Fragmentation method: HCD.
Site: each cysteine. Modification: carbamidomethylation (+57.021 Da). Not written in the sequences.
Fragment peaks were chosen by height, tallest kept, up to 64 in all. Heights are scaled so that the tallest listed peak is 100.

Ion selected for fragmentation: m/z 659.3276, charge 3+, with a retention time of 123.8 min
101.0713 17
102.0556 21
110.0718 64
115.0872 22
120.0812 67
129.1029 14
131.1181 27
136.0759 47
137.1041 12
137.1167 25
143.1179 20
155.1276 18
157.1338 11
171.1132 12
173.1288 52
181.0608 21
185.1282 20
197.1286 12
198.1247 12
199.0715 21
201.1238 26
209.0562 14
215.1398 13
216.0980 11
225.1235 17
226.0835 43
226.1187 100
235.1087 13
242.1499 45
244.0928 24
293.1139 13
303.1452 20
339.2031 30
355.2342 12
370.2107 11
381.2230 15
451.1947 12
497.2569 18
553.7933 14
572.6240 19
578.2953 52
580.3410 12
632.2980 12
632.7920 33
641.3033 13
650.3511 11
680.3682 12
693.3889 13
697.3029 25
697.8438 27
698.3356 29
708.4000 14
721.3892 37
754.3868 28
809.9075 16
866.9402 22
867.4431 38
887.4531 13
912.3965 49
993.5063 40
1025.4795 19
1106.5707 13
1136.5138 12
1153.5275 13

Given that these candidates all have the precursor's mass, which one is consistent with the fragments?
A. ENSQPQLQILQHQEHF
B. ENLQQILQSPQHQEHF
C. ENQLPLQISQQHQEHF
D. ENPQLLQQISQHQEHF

The answer is D, ENPQLLQQISQHQEHF. The b and y ion matches total 4 for A, 4 for B, 7 for C and 9 for D.

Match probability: 0.99
Peak identities: 101.07 [Q immonium] | 102.06 [a_1] | 110.07 [H immonium] | 120.08 [F immonium] | 216.10 [a_2] | 226.08 [b_2-H2O] | 244.09 [b_2] | 303.15 [y_2] | 339.20 [int PQL] | 355.23 [int QLL] | 370.21 [int LQQ] | 451.19 [b_4-H2O] | 578.30 [y_14³⁺] | 580.34 [int PQLLQ] | 632.30 [y_10-H2O²⁺] | 632.79 [y_10-NH3²⁺] | 641.30 [y_10²⁺] | 697.30 [y_5] | 697.84 [y_11²⁺] | 708.40 [int PQLLQQ] | 754.39 [y_12²⁺] | 809.91 [y_13-NH3²⁺] | 866.94 [y_14²⁺] | 867.44 [y_14²⁺ iso1] | 912.40 [y_7] | 1025.48 [y_8] | 1136.51 [y_9-NH3]